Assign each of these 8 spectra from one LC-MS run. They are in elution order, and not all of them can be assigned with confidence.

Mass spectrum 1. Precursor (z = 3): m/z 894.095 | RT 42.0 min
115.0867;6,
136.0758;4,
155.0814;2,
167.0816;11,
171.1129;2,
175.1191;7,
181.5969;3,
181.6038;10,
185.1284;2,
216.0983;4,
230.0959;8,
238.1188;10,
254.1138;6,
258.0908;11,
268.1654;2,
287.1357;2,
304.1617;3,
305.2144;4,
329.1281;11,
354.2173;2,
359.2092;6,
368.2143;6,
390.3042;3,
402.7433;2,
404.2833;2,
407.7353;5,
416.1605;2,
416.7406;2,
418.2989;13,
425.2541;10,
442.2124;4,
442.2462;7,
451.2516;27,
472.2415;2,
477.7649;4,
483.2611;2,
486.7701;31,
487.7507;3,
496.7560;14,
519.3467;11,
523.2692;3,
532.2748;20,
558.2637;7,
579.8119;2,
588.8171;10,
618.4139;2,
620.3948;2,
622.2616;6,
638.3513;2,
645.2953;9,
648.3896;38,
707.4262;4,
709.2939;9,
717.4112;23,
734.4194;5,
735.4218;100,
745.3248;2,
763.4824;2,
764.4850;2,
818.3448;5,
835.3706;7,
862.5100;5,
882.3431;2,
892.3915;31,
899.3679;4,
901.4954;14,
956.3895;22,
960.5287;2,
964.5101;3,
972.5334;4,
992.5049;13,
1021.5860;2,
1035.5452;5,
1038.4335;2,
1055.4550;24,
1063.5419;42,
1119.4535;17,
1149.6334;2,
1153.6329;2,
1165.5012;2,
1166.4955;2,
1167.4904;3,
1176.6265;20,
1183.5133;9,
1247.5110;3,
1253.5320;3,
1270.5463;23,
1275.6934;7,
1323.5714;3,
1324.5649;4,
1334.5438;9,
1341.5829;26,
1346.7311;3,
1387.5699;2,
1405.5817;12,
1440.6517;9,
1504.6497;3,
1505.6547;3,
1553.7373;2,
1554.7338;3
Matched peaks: 175.1191 (y1), 304.1617 (y2), 622.2616 (y5), 709.2939 (y6), 899.3679 (y7), 956.3895 (y8), 1119.4535 (y9), 1247.5110 (y10), 1334.5438 (y11), 1405.5817 (y12), 1504.6497 (y13), 418.2989 (b1), 519.3467 (b2), 648.3896 (b3), 735.4218 (b4), 992.5049 (b6), 1063.5419 (b7), 1176.6265 (b8), 1275.6934 (b9), 1346.7311 (b10), 287.1357 (y2-NH3), 558.2637 (y5-CH4SO), 645.2953 (y6-CH4SO), 835.3706 (y7-CH4SO), 882.3431 (y7-NH3), 892.3915 (y8-CH4SO), 1055.4550 (y9-CH4SO), 1183.5133 (y10-CH4SO), 1270.5463 (y11-CH4SO), 1341.5829 (y12-CH4SO), 1387.5699 (y12-H2O), 1440.6517 (y13-CH4SO), 1553.7373 (y14-CH4SO), 717.4112 (b4-H2O), 390.3042 (a1), 620.3948 (a3), 707.4262 (a4), 964.5101 (a6), 1035.5452 (a7), 171.1129 (internal VA), 185.1284 (internal AL), 216.0983 (internal SQ), 230.0959 (internal PC[+57.0215]-CO), 258.0908 (internal PC[+57.0215]), 329.1281 (internal PC[+57.0215]A), 416.1605 (internal SPC[+57.0215]A), 442.2124 (internal PC[+57.0215]AL), 136.0758 (imm(Y)), 305.2144 (cleaved tag), 1505.6547 (y13 isotope), 1554.7338 (y14-CH4SO isotope)
Candidates, best first: {"[+304.2071]-LTESPC[+57.0215]ALVASQYGW[+3.9949]SGNM[+15.9949]ER": "90%"}
Calculated monoisotopic mass: 2679.2593 Da | Intensity explained: 68% | Order not fixed by the main ion series: P5-C6, G17-M19

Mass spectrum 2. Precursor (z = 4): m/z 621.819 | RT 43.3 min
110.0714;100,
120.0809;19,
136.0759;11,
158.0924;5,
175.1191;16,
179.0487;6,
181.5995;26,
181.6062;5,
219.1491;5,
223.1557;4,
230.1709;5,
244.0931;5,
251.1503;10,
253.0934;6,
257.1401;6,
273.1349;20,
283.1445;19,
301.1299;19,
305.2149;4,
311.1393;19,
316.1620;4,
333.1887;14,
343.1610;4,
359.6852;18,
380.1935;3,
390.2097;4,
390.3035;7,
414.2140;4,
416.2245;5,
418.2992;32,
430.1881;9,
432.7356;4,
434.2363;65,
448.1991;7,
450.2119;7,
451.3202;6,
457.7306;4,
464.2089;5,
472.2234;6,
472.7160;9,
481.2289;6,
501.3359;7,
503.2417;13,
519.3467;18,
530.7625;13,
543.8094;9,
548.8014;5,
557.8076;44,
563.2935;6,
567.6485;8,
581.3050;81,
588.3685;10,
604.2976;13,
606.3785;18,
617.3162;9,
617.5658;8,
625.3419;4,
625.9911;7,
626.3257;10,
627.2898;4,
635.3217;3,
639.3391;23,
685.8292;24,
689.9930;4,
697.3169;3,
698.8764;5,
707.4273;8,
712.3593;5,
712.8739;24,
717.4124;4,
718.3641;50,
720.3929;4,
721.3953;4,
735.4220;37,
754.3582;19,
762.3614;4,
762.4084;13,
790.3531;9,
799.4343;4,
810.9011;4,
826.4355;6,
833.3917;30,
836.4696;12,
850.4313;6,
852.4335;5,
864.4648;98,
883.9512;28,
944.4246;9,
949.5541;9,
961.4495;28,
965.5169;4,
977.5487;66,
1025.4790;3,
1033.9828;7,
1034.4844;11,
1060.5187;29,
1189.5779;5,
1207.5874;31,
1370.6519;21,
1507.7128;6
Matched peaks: 175.1191 (y1), 333.1887 (y3), 434.2363 (y4), 581.3050 (y5), 718.3641 (y6), 359.6852 (y6^2+), 833.3917 (y7), 961.4495 (y8), 481.2289 (y8^2+), 1060.5187 (y9), 530.7625 (y9^2+), 1207.5874 (y10), 604.2976 (y10^2+), 1370.6519 (y11), 685.8292 (y11^2+), 1507.7128 (y12), 754.3582 (y12^2+), 503.2417 (y12^3+), 810.9011 (y13^2+), 1033.9828 (y17^2+), 418.2992 (b1), 519.3467 (b2), 606.3785 (b3), 735.4220 (b4), 864.4648 (b5), 977.5487 (b6), 557.8076 (b7^2+), 639.3391 (b8^2+), 712.8739 (b9^2+), 762.4084 (b10^2+), 826.4355 (b11^2+), 883.9512 (b12^2+), 635.3217 (b13^3+), 158.0924 (y1-NH3), 316.1620 (y3-NH3), 416.2245 (y4-H2O), 563.2935 (y5-H2O), 944.4246 (y8-NH3), 472.2234 (y8-H2O^2+), 472.7160 (y8-NH3^2+), 1189.5779 (y10-H2O), 1025.4790 (y17-NH3^2+), 501.3359 (b2-H2O), 588.3685 (b3-H2O), 717.4124 (b4-H2O), 548.8014 (b7-H2O^2+), 390.3035 (a1), 707.4273 (a4), 836.4696 (a5), 949.5541 (a6), 617.3162 (p-H2O^4+), 617.5658 (p-NH3^4+), 223.1557 (internal LH-CO), 244.0931 (internal QN[+0.9840]), 251.1503 (internal LH), 253.0934 (internal N[+0.9840]H), 273.1349 (internal HY-CO), 283.1445 (internal YF-CO), 301.1299 (internal HY), 311.1393 (internal YF), 343.1610 (internal VQN[+0.9840]), 380.1935 (internal ELH), 414.2140 (internal LHY), 448.1991 (internal HYF), 110.0714 (imm(H)), 120.0809 (imm(F)), 136.0759 (imm(Y)), 305.2149 (cleaved tag), 1034.4844 (y17^2+ isotope)
Candidates, best first: {"[+304.2071]-ITSEELHYFVQN[+0.9840]HFTSAR": "99%"}
Calculated monoisotopic mass: 2483.2406 Da | Intensity explained: 87% | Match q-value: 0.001 | Order not fixed by the main ion series: S16-A17

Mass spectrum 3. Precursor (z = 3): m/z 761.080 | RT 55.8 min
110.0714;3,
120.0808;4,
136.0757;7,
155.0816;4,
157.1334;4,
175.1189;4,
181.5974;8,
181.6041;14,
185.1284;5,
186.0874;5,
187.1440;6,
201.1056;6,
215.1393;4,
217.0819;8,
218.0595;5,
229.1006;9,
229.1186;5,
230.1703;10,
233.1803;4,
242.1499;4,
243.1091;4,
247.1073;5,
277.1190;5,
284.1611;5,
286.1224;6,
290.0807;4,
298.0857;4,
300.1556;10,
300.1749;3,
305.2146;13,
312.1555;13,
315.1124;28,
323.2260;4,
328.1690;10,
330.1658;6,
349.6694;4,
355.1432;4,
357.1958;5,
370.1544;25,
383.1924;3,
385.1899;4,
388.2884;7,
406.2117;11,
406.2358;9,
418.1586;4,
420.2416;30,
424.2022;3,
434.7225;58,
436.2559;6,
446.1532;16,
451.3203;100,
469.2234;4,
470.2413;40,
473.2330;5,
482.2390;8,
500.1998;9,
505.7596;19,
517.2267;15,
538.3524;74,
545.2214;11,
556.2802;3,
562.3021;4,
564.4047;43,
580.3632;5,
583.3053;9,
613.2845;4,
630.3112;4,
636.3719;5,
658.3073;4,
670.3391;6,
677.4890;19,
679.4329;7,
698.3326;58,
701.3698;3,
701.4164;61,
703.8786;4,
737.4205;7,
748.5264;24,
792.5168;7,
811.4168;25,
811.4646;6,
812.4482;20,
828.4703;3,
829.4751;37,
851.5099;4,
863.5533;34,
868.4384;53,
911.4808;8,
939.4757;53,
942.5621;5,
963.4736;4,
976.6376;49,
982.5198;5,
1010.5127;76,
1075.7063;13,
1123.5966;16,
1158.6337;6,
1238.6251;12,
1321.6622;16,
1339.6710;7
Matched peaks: 451.3203 (y1), 538.3524 (y2), 701.4164 (y3), 829.4751 (y4), 942.5621 (y5), 1158.6337 (y7), 420.2416 (b1), 583.3053 (b2), 698.3326 (b3), 811.4168 (b4), 868.4384 (b5), 939.4757 (b6), 1010.5127 (b7), 1123.5966 (b8), 1238.6251 (b9), 1339.6710 (b10), 811.4646 (y4-H2O), 812.4482 (y4-NH3), 406.2358 (y4-H2O^2+), 1321.6622 (b10-H2O), 670.3391 (a3), 911.4808 (a6), 982.5198 (a7), 157.1334 (internal AL-CO), 185.1284 (internal AL), 187.1440 (internal TI-CO), 215.1393 (internal TI), 217.0819 (internal DT), 229.1186 (internal DI), 242.1499 (internal IQ), 300.1556 (internal ALD), 312.1555 (internal LDT-H2O), 330.1658 (internal LDT), 136.0757 (imm(Y)), 305.2146 (cleaved tag)
Candidates, best first: {"[+304.2071]-N[+0.9840]YDIGAALDTIQYSK[+304.2071]": "99%"}
Calculated monoisotopic mass: 2280.2135 Da | Intensity explained: 54% | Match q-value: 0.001 | Order not fixed by the main ion series: none

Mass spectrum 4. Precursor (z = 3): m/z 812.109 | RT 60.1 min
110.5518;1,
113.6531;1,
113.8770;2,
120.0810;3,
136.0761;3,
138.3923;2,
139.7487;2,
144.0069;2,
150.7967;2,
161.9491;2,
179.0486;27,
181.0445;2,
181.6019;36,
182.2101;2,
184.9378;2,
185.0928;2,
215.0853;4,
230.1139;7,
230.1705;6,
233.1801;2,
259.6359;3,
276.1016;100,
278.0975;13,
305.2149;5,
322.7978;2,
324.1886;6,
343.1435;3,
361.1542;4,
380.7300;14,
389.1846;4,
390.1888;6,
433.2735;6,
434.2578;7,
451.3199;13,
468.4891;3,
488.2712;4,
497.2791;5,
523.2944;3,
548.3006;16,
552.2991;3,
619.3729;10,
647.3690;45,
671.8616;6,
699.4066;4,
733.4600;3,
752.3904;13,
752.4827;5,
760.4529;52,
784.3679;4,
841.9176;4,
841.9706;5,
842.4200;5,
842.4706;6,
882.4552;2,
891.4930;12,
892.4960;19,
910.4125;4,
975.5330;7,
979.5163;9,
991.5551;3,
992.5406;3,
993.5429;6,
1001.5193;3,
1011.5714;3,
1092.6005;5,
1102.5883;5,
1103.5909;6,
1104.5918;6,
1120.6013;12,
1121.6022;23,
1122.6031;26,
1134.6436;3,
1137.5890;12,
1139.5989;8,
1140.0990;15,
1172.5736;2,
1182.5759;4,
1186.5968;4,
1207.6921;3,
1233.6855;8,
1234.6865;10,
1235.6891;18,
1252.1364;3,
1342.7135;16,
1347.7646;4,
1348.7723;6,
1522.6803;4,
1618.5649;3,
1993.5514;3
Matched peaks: 451.3199 (y1), 752.4827 (y4), 434.2578 (y5^2+), 1342.7135 (y10), 671.8616 (y10^2+), 841.9706 (y13^2+), 1001.5193 (y16^2+), 433.2735 (b1), 752.3904 (b4), 979.5163 (b6), 1092.6005 (b7), 120.0810 (imm(F)), 305.2149 (cleaved tag), 842.4706 (y13^2+ isotope)
Candidates, best first: {"[+304.2071]-QGFDLNIPGGEIDTSLK[+304.2071] with a sodium ion in place of a proton (+21.982 Da) (unlocalised)": "40%", "another sequence or form": "60%"}

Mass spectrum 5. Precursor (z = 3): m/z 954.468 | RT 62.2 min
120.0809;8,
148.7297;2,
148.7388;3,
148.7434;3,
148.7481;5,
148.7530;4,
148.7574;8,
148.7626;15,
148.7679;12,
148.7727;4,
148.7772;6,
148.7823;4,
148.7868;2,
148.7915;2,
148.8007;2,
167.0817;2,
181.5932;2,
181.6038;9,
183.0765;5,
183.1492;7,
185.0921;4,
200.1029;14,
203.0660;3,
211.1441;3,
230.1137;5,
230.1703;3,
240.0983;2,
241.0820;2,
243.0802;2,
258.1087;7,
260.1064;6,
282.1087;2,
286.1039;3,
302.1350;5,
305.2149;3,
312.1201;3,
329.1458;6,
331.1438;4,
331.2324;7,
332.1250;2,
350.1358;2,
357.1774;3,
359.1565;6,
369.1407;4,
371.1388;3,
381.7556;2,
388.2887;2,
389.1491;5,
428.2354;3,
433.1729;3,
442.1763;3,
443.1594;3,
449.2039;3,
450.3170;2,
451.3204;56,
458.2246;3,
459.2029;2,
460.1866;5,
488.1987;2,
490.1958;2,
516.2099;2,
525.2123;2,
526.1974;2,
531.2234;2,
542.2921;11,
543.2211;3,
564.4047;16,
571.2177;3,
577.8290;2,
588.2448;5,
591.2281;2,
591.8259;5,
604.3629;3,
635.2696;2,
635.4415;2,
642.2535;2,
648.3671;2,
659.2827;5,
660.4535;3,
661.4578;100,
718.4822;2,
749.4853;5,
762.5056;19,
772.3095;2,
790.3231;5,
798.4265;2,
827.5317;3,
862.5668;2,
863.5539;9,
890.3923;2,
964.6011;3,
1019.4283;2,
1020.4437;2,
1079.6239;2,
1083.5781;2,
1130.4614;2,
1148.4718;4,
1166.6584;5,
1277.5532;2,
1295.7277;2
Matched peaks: 451.3204 (y1), 564.4047 (y2), 661.4578 (y3), 331.2324 (y3^2+), 762.5056 (y4), 381.7556 (y4^2+), 863.5539 (y5), 964.6011 (y6), 1079.6239 (y7), 1166.6584 (y8), 200.1029 (b2), 331.1438 (b3), 459.2029 (b4), 588.2448 (b5), 659.2827 (b6), 790.3231 (b7), 1019.4283 (b9), 1148.4718 (b10), 1295.7277 (y9-H2O), 648.3671 (y9-H2O^2+), 183.0765 (b2-NH3), 442.1763 (b4-NH3), 571.2177 (b5-NH3), 642.2535 (b6-NH3), 772.3095 (b7-H2O), 1130.4614 (b10-H2O), 183.1492 (internal PI-CO), 203.0660 (internal SD), 211.1441 (internal PI), 230.1137 (internal TQ), 240.0983 (internal QE-H2O), 258.1087 (internal QE), 260.1064 (internal QM), 302.1350 (internal VSD), 329.1458 (internal QEA), 332.1250 (internal EAM), 350.1358 (internal FSD), 357.1774 (internal QEV), 359.1565 (internal TQE), 371.1388 (internal MQE-H2O), 389.1491 (internal MQE), 433.1729 (internal EAMT), 449.2039 (internal SDVF), 458.2246 (internal TQEV), 460.1866 (internal MQEA), 490.1958 (internal MTQE), 120.0809 (imm(F)), 305.2149 (cleaved tag)
Candidates, best first: {"AQMQEAMTQEVSDVFSDTTTPIK[+304.2071]": "99%"}
Calculated monoisotopic mass: 2860.3795 Da | Intensity explained: 67% | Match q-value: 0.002 | Order not fixed by the main ion series: A1-Q2, T8-Q9, V11-F15

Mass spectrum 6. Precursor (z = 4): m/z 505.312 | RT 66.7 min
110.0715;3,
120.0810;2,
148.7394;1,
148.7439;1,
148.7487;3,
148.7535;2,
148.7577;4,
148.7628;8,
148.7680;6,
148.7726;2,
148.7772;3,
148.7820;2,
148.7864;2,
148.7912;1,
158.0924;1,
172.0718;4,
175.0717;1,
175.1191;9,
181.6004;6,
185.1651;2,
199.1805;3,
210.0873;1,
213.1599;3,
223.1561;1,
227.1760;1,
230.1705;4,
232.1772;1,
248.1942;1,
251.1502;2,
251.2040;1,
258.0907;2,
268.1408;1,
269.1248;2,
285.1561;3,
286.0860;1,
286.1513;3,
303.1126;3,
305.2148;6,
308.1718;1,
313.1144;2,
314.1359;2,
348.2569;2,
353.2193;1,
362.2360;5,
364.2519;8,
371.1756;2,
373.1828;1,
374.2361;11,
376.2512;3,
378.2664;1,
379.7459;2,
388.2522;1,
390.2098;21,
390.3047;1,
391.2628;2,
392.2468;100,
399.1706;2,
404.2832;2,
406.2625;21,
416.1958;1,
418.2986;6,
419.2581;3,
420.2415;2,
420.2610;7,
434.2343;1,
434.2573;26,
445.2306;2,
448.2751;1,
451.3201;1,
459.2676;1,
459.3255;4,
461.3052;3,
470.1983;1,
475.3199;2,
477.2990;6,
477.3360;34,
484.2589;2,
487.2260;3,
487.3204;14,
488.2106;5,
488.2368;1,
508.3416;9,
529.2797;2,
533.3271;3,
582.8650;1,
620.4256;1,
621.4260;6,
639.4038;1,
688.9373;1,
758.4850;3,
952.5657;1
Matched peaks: 451.3201 (y1), 508.3416 (y2), 621.4260 (y3), 758.4850 (y4), 379.7459 (y4^2+), 448.2751 (y5^2+), 952.5657 (y6), 533.3271 (y7^2+), 582.8650 (y8^2+), 639.4038 (y9^2+), 688.9373 (y10^2+), 227.1760 (b2), 529.2797 (b5), 199.1805 (a2), 110.0715 (imm(H)), 305.2148 (cleaved tag)
Candidates, best first: {"LLGNMIVIVLGHHLGK[+304.2071]": "90%"}
Calculated monoisotopic mass: 2017.2195 Da | Intensity explained: 10% | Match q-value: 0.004 | Order not fixed by the main ion series: G3-M5

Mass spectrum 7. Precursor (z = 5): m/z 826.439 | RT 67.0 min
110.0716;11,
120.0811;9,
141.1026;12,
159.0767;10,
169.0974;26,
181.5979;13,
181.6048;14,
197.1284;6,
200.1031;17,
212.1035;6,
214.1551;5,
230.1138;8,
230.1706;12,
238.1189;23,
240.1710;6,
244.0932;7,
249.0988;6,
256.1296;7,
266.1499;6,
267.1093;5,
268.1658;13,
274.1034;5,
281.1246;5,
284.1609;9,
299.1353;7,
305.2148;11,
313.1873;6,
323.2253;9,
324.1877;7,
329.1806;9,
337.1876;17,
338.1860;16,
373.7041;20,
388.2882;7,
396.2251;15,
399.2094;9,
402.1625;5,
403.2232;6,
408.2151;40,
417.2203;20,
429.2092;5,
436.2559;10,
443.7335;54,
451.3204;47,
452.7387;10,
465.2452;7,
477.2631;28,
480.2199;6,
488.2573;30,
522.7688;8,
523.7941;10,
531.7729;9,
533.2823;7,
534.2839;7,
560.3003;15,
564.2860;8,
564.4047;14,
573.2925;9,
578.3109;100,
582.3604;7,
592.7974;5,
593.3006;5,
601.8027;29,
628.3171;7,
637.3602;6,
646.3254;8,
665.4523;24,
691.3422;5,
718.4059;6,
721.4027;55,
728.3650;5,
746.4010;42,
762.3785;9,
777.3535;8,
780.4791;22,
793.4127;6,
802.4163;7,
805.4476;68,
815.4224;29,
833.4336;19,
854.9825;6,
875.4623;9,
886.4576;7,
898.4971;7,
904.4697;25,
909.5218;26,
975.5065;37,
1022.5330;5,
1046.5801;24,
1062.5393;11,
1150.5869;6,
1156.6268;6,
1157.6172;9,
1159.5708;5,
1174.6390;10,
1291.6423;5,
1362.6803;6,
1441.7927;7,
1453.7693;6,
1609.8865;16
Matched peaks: 451.3204 (y1), 564.4047 (y2), 665.4523 (y3), 780.4791 (y4), 909.5218 (y5), 1046.5801 (y6), 523.7941 (y6^2+), 1174.6390 (y7), 637.3602 (y8^2+), 1441.7927 (y10), 721.4027 (y10^2+), 1609.8865 (y12), 805.4476 (y12^2+), 854.9825 (y13^2+), 898.4971 (y14^2+), 477.2631 (b2), 578.3109 (b3), 746.4010 (b5), 833.4336 (b6), 904.4697 (b7), 975.5065 (b8), 1062.5393 (b9), 1291.6423 (b12), 1362.6803 (b13), 1156.6268 (y7-H2O), 1157.6172 (y7-NH3), 560.3003 (b3-H2O), 815.4224 (b6-H2O), 886.4576 (b7-H2O), 718.4059 (a5), 141.1026 (internal PA-CO), 159.0767 (internal AS), 169.0974 (internal PA), 197.1284 (internal VP), 200.1031 (internal AQ), 212.1035 (internal ASA-H2O), 230.1138 (internal ASA), 238.1189 (internal PAS-H2O), 244.0932 (internal AGD), 249.0988 (internal HE-H2O), 256.1296 (internal PAS), 266.1499 (internal PAP), 267.1093 (internal HE), 268.1658 (internal VPA), 274.1034 (internal GDT), 284.1609 (internal SVP), 313.1873 (internal AQI), 337.1876 (internal PAPA), 396.2251 (internal PAVQ), 436.2559 (internal PAPAV), 533.2823 (internal PAVQH), 110.0716 (imm(H)), 305.2148 (cleaved tag), 534.2839 (internal PAVQH isotope)
Candidates, best first: {"[+304.2071]-GDTPASAASTGAAQIISAAGDTLSVPAPAVQHEDTIK[+304.2071] selected as M+1": "60%", "[+304.2071]-GDTPASAASTGAAQ[+0.9840]IISAAGDTLSVPAPAVQHEDTIK[+304.2071]": "35%"}

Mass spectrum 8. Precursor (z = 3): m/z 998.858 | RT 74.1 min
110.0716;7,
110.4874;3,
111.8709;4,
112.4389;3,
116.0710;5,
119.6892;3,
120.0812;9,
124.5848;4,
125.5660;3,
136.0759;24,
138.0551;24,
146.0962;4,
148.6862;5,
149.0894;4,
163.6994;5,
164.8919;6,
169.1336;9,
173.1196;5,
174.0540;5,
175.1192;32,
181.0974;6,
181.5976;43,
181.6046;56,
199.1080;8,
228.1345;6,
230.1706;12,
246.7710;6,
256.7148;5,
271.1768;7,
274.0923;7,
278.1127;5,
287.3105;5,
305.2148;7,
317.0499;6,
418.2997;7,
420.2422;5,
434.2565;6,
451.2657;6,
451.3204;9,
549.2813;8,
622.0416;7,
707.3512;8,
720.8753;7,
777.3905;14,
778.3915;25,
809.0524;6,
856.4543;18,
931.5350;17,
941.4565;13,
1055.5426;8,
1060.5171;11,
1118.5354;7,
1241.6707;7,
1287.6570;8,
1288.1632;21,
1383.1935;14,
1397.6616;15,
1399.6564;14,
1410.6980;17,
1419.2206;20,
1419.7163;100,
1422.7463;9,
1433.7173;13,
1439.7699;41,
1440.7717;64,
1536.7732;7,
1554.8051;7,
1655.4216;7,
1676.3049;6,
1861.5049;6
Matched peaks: 175.1192 (y1), 451.2657 (y3), 931.5350 (y8), 1241.6707 (y10), 1439.7699 (y12), 1554.8051 (y13), 420.2422 (b1), 549.2813 (b2), 707.3512 (b4), 778.3915 (b5), 941.4565 (b6), 777.3905 (b11^2+), 271.1768 (y2-NH3), 1422.7463 (y12-NH3), 120.0812 (imm(F)), 136.0759 (imm(Y)), 305.2148 (cleaved tag), 1440.7717 (y12 isotope)
Candidates, best first: {"[+304.2071]-DETGAYLIDRDPTYFGPVLNYLR selected as M+2": "99%"}
Calculated monoisotopic mass: 2991.5303 Da | Intensity explained: 34% | Order not fixed by the main ion series: T3-G4, L7-R10, P12-T13, Y14-F15, G16-N20, Y21-L22

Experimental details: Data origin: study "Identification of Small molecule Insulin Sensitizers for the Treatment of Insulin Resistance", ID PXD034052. The sample under study is from Mus musculus. The study develops a luminescence-based high-throughput assay for GLUT4 translocation and identifies a small-molecule insulin sensitizer that acts through Unc119 proteins, independently of PPAR. Proteomics samples were TMTpro 16-plex labelled, pooled and fractionated, so each run holds a mix of conditions. Reduction, alkylation, SP3 cleanup, trypsin/Lys-C digestion, TMTpro-16plex labelling, pooling, basic pH reverse-phase fractionation (24 fractions, 12 analysed), stage-tip desalting, LC-MS/MS on Orbitrap Eclipse. Conditions of this sample: multiplex: pooled TMTpro-16plex channels of mixed experimental conditions. Digestion: trypsin. The mass spectrometer used was Orbitrap Eclipse, with HCD as the fragmentation method.